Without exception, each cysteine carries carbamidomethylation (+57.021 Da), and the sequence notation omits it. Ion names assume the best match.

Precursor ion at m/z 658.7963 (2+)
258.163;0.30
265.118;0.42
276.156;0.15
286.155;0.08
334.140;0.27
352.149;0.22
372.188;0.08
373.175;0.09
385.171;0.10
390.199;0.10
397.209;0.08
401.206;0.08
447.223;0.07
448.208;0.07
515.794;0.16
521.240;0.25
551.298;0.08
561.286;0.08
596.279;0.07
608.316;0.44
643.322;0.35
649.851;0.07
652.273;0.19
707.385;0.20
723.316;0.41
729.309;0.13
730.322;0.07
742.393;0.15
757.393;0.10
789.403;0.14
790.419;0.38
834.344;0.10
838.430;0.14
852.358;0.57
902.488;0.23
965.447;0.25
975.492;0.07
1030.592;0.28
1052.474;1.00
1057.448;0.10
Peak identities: y3 +QDK 390.199, y4 +M 521.240, y5 +M 652.273, y6 +A 723.316, y7 +E 852.358, y8 +I 965.447, y9 +S 1052.474, b2 +TY 265.118, b3 +S 352.149, y3-H2O 372.188, y3-NH3 373.175, y7-H2O 834.344, b3-H2O 334.140, b4-H2O 447.223, internal SIEA 401.206
Likeliest peptide: TYSIEAMMQDK
ID confidence: 0.99
Lower-ranked matches: none found
PTMs: none | Molecular formula: C55H89N13O20S2 | Precursor mass error: -0.6 ppm | Matched intensity: 51% | Backbone bonds with an ion: 7 of 10 | Protein's organism: Myxococcus xanthus | Measured neutral mass: 1315.578 Da

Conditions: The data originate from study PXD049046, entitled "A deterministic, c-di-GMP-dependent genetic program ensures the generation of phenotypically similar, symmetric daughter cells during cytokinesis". The sample derives from Myxococcus xanthus. Experimental condition: material: cells; treatment: biotin 100 µM and cephalexin 35 µg/ml; time: 4 h; medium: 1% CTT liquid medium; extract: streptavidin enrichment of biotinylated proteins, on-bead tryptic digest. Proteins were subjected to digestion with trypsin. Fragmentation was carried out by HCD, with Orbitrap Exploris 480 as the instrument.